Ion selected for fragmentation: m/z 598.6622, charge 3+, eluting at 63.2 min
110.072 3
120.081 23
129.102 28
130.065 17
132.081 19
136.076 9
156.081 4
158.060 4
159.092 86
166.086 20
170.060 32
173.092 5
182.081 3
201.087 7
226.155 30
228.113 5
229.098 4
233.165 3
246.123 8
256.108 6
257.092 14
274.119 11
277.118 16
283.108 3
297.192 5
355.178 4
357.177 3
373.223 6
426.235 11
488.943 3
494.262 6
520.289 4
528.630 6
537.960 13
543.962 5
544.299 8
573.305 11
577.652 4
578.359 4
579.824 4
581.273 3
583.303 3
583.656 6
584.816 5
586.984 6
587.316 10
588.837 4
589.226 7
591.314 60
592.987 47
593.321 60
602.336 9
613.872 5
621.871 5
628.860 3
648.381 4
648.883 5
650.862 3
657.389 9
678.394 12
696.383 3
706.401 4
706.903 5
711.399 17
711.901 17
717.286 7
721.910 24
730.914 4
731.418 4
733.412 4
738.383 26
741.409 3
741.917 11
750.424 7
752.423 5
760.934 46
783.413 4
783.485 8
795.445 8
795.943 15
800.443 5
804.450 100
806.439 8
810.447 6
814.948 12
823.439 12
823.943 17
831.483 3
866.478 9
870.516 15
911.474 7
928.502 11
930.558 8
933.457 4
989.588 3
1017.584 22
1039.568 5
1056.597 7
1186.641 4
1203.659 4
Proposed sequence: WSVARLSQKFPKAEF
Reliability: confident, 99%
Next best: none in contention
Molecular formula: C85H128N22O21 | Bond coverage: 10 of 14 | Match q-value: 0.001 | From protein: Albumin (ALB, P02769) | Residues: 237-251 | Observed mass: 1792.965 Da
Ions assigned: 120.081 is F immonium; 159.092 is W immonium; 166.086 is y1; 173.092 is int. AE-CO; 201.087 is int. AE; 226.155 is int. PK; 246.123 is a2; 256.108 is b2-H2O; 274.119 is b2; 277.118 is y2-H2O; 297.192 is int. PKA; 355.178 is b3-H2O; 373.223 is int. KFP; 426.235 is int. PKAE; 494.262 is y4; 520.289 is b9-NH3++; 573.305 is y5-H2O; 583.303 is b5-NH3; 591.314 is y5; 592.987 is precursor-NH3+++; 593.321 is precursor-NH3+++ 13C; 602.336 is b10++; 650.862 is b11++; 696.383 is b6-NH3; 706.401 is b12-NH3++; 706.903 is b12-NH3++ 13C; 711.399 is y12++; 711.901 is y12++ 13C; 738.383 is y6; 741.917 is b13-NH3++; 750.424 is b13++; 752.423 is y13-NH3++; 760.934 is y13++; 783.413 is b7-NH3; 795.445 is y14-H2O++; 795.943 is y14-NH3++; 800.443 is b7; 804.450 is y14++; 806.439 is b14-NH3++; 814.948 is b14++; 866.478 is y7; 911.474 is b8-NH3; 928.502 is b8; 1039.568 is b9-NH3; 1056.597 is b9; 1186.641 is b10-NH3; 1203.659 is b10

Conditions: The sample originates from Homo sapiens. Experimental condition: extract: HLA-I bound peptides (immunoprecipitation). The workflow contained no protease digestion step. Mass spectrometer Orbitrap Fusion Lumos, fragmentation HCD.